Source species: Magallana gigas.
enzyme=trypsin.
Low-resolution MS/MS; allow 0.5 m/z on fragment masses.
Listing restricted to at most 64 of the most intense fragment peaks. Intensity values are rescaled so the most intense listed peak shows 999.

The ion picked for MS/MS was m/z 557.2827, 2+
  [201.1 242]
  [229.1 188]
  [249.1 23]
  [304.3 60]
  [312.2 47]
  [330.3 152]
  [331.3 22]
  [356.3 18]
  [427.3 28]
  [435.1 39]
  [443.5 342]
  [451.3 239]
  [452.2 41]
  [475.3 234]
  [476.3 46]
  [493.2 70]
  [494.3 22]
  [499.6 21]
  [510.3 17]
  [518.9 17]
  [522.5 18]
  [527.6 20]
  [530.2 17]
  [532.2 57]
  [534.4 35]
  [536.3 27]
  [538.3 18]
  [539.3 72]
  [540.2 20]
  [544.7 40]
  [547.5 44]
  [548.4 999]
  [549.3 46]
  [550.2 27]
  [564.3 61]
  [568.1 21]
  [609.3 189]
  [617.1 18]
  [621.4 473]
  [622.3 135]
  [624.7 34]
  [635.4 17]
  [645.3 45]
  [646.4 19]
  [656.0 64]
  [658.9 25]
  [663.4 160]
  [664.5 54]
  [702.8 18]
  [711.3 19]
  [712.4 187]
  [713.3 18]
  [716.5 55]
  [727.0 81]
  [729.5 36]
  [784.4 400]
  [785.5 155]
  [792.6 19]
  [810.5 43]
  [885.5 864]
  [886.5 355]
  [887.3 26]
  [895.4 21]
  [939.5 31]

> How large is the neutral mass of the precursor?
1112.551 Da, found by subtracting 1.00728 from the m/z and multiplying the difference by 2.

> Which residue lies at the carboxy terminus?
Arginine, written R.

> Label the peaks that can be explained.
{"a(2)": 201.1, "b(2)": 229.1, "y(2)": 304.3, "b(3)-H2O": 312.2, "b(3)": 330.3, "y(7)^2": 443.5, "y(3)": 451.3, "y(3) M+1": 452.2, "b(4)-H2O": 475.3, "b(4)-H2O M+1": 476.3, "b(4)": 493.2, "b(4) M+1": 494.3, "b(5)-H2O": 532.2, "prec-H2O^2": 548.4, "b(5)": 550.2, "y(4)": 564.3, "y(5)": 621.4, "y(5) M+1": 622.3, "b(6)-H2O": 645.3, "b(6)-H2O M+1": 646.4, "b(6)": 663.4, "b(6) M+1": 664.5, "y(6)": 784.4, "y(6) M+1": 785.5, "b(7)": 810.5, "y(7)": 885.5, "y(7) M+1": 886.5, "b(8)": 939.5}

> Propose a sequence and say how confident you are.
DITYGLFER
Conf.: near certain, 99%
Close rivals: n/a

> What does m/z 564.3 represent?
The ion y(4) gives the peak at m/z 564.3; it corresponds to the last 4 residues (LFER), charge 1+.

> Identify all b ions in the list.
b2, b3, b4, b5, b6, b7 and b8.

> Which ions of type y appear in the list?
y2, y3, y4, y5, y6 and y7.